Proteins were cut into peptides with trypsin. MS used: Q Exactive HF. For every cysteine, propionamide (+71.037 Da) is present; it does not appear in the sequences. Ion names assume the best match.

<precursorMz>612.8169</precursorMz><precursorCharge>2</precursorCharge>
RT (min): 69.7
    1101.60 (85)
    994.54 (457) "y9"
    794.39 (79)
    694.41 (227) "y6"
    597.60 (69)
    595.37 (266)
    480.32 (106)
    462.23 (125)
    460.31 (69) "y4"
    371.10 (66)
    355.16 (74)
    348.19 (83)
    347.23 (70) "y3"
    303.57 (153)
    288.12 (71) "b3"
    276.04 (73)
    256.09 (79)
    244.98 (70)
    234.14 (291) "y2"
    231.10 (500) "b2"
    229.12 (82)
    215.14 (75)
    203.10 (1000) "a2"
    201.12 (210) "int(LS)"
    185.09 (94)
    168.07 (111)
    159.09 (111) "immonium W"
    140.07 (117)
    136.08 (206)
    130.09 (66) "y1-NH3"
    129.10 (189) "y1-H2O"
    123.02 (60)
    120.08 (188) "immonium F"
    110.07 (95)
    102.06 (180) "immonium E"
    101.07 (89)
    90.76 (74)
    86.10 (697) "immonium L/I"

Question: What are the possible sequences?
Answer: TEGGWSFLLSK, near certain

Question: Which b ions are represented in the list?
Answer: b2 and b3.